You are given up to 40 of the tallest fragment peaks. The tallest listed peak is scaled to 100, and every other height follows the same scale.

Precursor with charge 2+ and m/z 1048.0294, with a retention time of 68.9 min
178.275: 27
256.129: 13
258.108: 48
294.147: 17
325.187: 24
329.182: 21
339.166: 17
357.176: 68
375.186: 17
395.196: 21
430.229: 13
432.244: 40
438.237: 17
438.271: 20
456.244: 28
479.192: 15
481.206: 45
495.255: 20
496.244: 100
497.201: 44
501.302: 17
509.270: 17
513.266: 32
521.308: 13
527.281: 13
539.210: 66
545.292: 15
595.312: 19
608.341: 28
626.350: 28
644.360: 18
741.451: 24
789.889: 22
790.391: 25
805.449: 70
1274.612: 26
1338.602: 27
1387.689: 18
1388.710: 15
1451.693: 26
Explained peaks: {"y2": 294.147, "y3": 395.196, "y4": 496.244, "y5": 595.312, "y7": 805.449, "y12": 1338.602, "y13": 1451.693, "b4": 375.186, "b7": 644.360, "y4-64": 432.244, "y7-64": 741.451, "y12-64": 1274.612, "y13-64": 1387.689, "b3-18": 258.108, "b4-18": 357.176, "b5-18": 456.244, "b6-18": 513.266, "b7-18": 626.350}
Peptide matches:
#1 TSSVVGILSDDTDPLVTTM(+15.99)K 0.90
Formula: C88H151N21O35S
Theoretical neutral mass: 2094.0402 Da
Precursor error: +1.9 ppm
Bond coverage: 8 of 19
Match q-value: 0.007
Precursor neutral mass: 2094.044 Da
Residues the ladder does not order: T1-V4, V5-I7, S9-D13, P14-L15, M19-K20

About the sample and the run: Cell pellets lysed in NP-40/deoxycholate buffer, benzonase-treated, SDS/DTT denatured, alkylated, bead-based (SP3-like) cleanup, trypsin/Lys-C digestion, SPE desalting; nanoLC C18 on Orbitrap Fusion Lumos, DDA or DIA with three gas-phase m/z range injections. Experimental condition: organism: Aurantiochytrium limacinum; strain: ATCC MYA-1381. Enzyme used for proteolysis: trypsin. Setup: Orbitrap Fusion Lumos, HCD.